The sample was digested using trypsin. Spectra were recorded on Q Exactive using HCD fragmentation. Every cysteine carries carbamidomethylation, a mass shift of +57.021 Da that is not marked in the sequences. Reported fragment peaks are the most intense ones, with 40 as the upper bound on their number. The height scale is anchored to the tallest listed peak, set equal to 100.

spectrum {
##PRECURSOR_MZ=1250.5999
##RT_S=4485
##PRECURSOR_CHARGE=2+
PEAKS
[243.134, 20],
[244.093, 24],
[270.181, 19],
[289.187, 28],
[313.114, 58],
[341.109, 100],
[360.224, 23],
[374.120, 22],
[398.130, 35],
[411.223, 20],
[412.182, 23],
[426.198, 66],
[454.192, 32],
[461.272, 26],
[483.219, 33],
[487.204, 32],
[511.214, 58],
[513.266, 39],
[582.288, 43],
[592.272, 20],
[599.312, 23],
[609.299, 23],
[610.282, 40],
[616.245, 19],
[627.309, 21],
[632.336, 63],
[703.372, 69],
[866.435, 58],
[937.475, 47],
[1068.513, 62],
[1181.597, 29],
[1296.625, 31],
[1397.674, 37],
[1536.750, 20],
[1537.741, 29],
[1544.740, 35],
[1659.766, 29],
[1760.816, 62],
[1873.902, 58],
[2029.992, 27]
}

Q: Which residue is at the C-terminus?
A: That is lysine (K).

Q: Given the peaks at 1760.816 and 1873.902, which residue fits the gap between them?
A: Observed 113.086, residue mass 113.084, matched to leucine or isoleucine (L/I).

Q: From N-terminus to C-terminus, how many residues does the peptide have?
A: Its length is 25 residues.

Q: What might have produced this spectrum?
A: NDGALGVITDFTDIMAYAGNTAAAK
Confidence in the match: 0.99

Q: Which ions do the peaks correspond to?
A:
b4-17 341.109
y8 703.372
y7 632.336
y11 1068.513
y17 1760.816
b6-17 511.214
y9 866.435
y18 1873.902
y10 937.475
b7-17 610.282
y14 1397.674
y15 1544.740
b5-17 454.192
y13 1296.625
y12 1181.597
y16 1659.766
y3 289.187
y20 2029.992
y5 461.272
internal-DGA 244.093
a7 599.312
y4 360.224
b7-18 609.299
b7 627.309
internal-LGV 270.181

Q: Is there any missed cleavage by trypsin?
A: Zero.

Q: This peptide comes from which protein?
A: Major outer membrane protein OmpU (ompU, B6END2), residues 114 to 138.

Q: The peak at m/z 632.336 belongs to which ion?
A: m/z 632.336 is identified as y7, representing the last 7 residues (GNTAAAK), charge 1+.

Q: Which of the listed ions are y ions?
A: y3, y4, y5, y7, y8, y9, y10, y11, y12, y13, y14, y15, y16, y17, y18 and y20.